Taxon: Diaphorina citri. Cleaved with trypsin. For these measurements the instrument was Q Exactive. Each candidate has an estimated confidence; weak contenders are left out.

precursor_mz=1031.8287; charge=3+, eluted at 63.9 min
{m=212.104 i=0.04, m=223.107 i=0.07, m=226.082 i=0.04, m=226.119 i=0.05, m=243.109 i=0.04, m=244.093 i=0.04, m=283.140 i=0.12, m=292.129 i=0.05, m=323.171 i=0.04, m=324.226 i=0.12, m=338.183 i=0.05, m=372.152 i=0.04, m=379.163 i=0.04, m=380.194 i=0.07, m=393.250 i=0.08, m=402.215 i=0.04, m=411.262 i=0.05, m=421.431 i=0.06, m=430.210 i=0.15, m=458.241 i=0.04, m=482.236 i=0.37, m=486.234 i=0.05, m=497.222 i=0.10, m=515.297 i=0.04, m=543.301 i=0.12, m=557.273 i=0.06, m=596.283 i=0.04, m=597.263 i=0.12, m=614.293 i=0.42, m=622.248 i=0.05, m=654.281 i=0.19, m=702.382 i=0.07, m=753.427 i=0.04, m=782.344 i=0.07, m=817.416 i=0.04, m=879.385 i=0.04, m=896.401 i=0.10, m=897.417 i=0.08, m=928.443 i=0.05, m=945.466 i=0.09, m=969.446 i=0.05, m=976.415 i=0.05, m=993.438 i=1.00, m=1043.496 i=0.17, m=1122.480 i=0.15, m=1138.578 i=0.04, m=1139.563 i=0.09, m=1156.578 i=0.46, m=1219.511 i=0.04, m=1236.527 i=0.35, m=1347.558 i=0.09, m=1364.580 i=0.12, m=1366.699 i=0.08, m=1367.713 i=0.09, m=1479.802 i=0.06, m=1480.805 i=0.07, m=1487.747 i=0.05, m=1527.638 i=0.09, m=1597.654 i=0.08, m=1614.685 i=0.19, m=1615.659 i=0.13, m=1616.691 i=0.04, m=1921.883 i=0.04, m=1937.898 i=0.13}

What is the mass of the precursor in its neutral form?
A neutral mass of 3092.464 Da follows from (m/z − 1.00728) × 3.

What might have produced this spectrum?
GPPQYAPGQFIPIISYQNEPNQGDGSYR (prob. 99%)

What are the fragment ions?
m/z 212.104: int. PN
m/z 226.082: int. NE-H2O
m/z 226.119: int. PQ
m/z 243.109: int. QN
m/z 244.093: int. NE
m/z 283.140: int. PGQ
m/z 292.129: int. QY
m/z 323.171: int. PPQ
m/z 324.226: int. IPI
m/z 338.183: y2
m/z 372.152: int. QNE
m/z 379.163: int. SYQ
m/z 380.194: b4
m/z 411.262: int. PIIS
m/z 430.210: int. PGQF
m/z 482.236: y4
m/z 486.234: int. PPQY
m/z 497.222: y9++
m/z 557.273: int. PPQYA
m/z 596.283: b6-H2O
m/z 597.263: y5
m/z 614.293: b6
m/z 654.281: y6
m/z 702.382: int. PIISYQ
m/z 782.344: y7
m/z 969.446: y17++
m/z 976.415: y9-NH3
m/z 993.438: y9
m/z 1043.496: b10
m/z 1122.480: y10
m/z 1138.578: b11-H2O
m/z 1139.563: b11-NH3
m/z 1156.578: b11
m/z 1219.511: y11-NH3
m/z 1236.527: y11
m/z 1347.558: y12-NH3
m/z 1364.580: y12
m/z 1366.699: b13
m/z 1367.713: b13 isotope
m/z 1479.802: b14
m/z 1480.805: b14 isotope
m/z 1527.638: y13
m/z 1597.654: y14-NH3
m/z 1614.685: y14
m/z 1937.898: y17

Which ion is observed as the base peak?
Ion: y9. m/z: 993.438. Corresponds to the last 9 residues (PNQGDGSYR), charge 1+.

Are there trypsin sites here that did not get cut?
Missed sites: 0.

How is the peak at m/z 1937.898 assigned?
m/z 1937.898 is due to y17, that is, the last 17 residues (PIISYQNEPNQGDGSYR), charge 1+.

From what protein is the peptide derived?
Endocuticle structural glycoprotein SgAbd-2-like (LOC103508942, A0A1S3D0P3), residues 21 to 48.